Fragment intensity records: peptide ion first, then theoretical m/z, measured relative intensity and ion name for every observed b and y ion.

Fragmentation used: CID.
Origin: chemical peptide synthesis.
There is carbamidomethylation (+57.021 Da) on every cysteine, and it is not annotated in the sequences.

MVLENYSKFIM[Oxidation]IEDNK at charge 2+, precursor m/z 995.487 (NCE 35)
1225.629  100 [b10]
1729.818  96 [b14]
880.432  95 [y14^2]
965.476  93 [b8]
765.345  79 [y6]
1240.624  72 [y10]
1025.497  68 [y8]
878.429  53 [y7]
759.369  48 [y12^2]
750.349  46 [b6]
1372.664  46 [b11]
505.225  44 [y4]
1153.592  41 [y9]
618.309  40 [y5]
1485.748  40 [b12]
922.434  40 [b15^2]
1403.688  37 [y11]
1614.791  36 [b13]
823.890  33 [y13^2]
1112.544  29 [b9]
702.347  29 [y11^2]
865.412  25 [b14^2]
1517.730  24 [y12]
473.243  24 [b4]
376.183  23 [y3]
837.381  16 [b7]
587.286  15 [b5]
1646.773  12 [y13]
743.378  12 [b12^2]
344.200  10 [b3]
686.836  8 [b11^2]
1843.860  7 [b15]
807.899  7 [b13^2]
1759.857  6 [y14]
513.252  5 [y8^2]
483.242  5 [b8^2]
577.300  5 [y9^2]
613.318  4 [b10^2]
1858.926  1 [y15]

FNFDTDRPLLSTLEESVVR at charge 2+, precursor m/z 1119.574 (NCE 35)
749.933  100 [y13^2]
857.970  68 [y15^2]
1342.758  50 [y12]
1019.537  32 [y9]
896.390  15 [b7]
989.018  12 [y17^2]
460.288  12 [y4]
932.505  11 [y8]
1649.817  11 [b14]
589.330  11 [y5]
807.446  8 [y14^2]
915.484  8 [y16^2]
1778.859  7 [b15]
825.412  7 [b14^2]
718.373  6 [y6]
1032.518  6 [b18^2]
1046.039  6 [y18^2]
933.449  5 [b16^2]
831.457  5 [y7]
1132.621  5 [y10]
1219.611  5 [b10]
1498.859  5 [y13]
1407.690  3 [b12]
1306.643  3 [b11]
524.214  3 [b4]
1714.933  3 [y15]
993.442  3 [b8]
1106.526  3 [b9]
1520.774  3 [b13]
1964.960  2 [b17]
1245.705  2 [y11]
889.933  2 [b15^2]
553.767  2 [b9^2]
625.262  2 [b5]
373.256  2 [y3]
409.187  1 [b3]
623.356  1 [y11^2]
1865.892  1 [b16]
610.309  1 [b10^2]
510.272  1 [y9^2]
1613.886  1 [y14]
704.349  1 [b12^2]

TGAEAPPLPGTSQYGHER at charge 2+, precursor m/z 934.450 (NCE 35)
719.857  100 [y13^2]
1131.518  30 [y10]
1438.707  17 [y13]
737.383  11 [b8]
755.376  9 [y14^2]
1341.655  5 [y12]
876.396  2 [y7]
430.193  2 [b5]
566.263  2 [y10^2]
661.305  2 [y5]
855.416  2 [y16^2]
498.242  1 [y4]
527.246  1 [b6]
671.331  1 [y12^2]
1034.465  1 [y9]
789.364  1 [y6]
819.897  1 [y15^2]
1370.659  1 [b14]
1509.745  1 [y14]
1244.602  1 [y11]
1693.782  1 [b17]
977.444  1 [y8]
992.505  1 [b11]
1564.739  1 [b16]
834.436  1 [b9]
622.805  1 [y11^2]
1207.595  1 [b13]
891.457  1 [b10]
304.162  1 [y2]
359.156  1 [b4]
441.220  1 [y3]
624.299  1 [b7]
883.926  1 [y17^2]
1079.537  1 [b12]
1427.680  1 [b15]
1638.787  1 [y15]
782.873  1 [b16^2]
847.394  1 [b17^2]
517.736  1 [y9^2]

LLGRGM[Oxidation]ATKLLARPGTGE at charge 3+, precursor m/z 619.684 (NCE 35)
800.426  100 [y8]
687.342  80 [y7]
529.313  78 [b10^2]
913.510  71 [y9]
699.424  51 [b13^2]
585.855  49 [b11^2]
816.440  46 [b8]
497.319  31 [b5]
460.204  29 [y5]
571.830  19 [y11^2]
521.306  18 [y10^2]
472.771  18 [b9^2]
944.535  16 [b9]
815.938  15 [y16^2]
855.496  14 [b17^2]
715.392  9 [b7]
709.377  8 [y14^2]
776.461  8 [b15^2]
227.175  7 [b2]
457.259  7 [y9^2]
1041.605  6 [y10]
826.985  6 [b16^2]
872.480  5 [y17^2]
344.175  5 [y7^2]
644.355  5 [b6]
440.298  5 [b4]
787.428  4 [y15^2]
747.951  3 [b14^2]
358.200  3 [b7^2]
1142.653  2 [y11]
408.723  2 [b8^2]
249.163  2 [b5^2]
205.082  2 [y2]
363.151  2 [y4]
284.197  2 [b3]
1057.619  1 [b10]
306.130  1 [y3]
616.305  1 [y6]